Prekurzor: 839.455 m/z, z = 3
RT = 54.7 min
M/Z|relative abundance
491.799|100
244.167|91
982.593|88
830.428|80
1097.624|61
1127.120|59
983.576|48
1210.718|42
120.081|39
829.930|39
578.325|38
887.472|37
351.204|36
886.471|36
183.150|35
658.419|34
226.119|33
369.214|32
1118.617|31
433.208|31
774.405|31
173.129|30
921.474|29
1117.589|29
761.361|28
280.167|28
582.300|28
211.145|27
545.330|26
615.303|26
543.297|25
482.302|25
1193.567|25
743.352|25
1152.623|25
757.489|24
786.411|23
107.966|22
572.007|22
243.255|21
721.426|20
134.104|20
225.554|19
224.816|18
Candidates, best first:
* SMGGPALFPTFSILDPQVITSIPK: 90%
Modified residues: none; Calculated monoisotopic mass: 2515.3396 Da; Matched intensity: 41%; Neutral mass: 2515.343 Da; Peptide ends: one end was not made by the enzyme
Assigned peaks: y2 +PK 244.17, y5 +TSI 545.33, y6 +I 658.42, y7 +V 757.49, y9 +PQ 982.59, y9 2+ 491.80, y10 +D 1097.62, y11 +L 1210.72, b8 761.36, b12 1193.57, b8-H2O 743.35, internal GPA 226.12, internal PTFS 433.21, Imm-F 120.08

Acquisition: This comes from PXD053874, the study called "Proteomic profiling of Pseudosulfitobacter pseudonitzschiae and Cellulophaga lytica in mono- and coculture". Organisms in this study: Cellulophaga lytica and Pseudosulfitobacter pseudonitzschiae. Conditions of this sample: material: cells from agar colonies; medium: RMAR agar (1.2% agar). The proteins had been digested by trypsin. Mass spectrometer: Orbitrap Exploris 480. Fragmentation method: HCD.